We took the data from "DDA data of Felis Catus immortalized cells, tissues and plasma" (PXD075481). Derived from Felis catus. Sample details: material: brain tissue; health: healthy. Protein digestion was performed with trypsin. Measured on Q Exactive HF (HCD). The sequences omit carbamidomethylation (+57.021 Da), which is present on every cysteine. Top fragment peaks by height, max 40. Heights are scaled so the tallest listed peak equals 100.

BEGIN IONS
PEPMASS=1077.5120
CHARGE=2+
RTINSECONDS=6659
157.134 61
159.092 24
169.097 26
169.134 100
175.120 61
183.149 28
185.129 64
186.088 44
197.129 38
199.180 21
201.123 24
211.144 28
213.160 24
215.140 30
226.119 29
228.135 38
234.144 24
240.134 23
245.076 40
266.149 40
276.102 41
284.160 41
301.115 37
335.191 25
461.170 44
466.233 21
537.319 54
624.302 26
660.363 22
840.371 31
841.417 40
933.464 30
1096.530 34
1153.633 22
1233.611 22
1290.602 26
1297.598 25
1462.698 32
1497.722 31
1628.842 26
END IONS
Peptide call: [Gln->pyro-Glu]-QDSFPVSLEQTVTDSAMTSK - 90%
Mods: cyclisation to pyroglutamate on the N-terminus
Chemical formula: C91H144N22O36S
Mass error: +12.1 ppm
Share of listed intensity explained: 16%
Peak annotations: 234.144 (y2) | 335.191 (y3) | 461.170 (b4) | 466.233 (y4) | 624.302 (y6) | 840.371 (y8) | 1297.598 (y12) | 1497.722 (y14)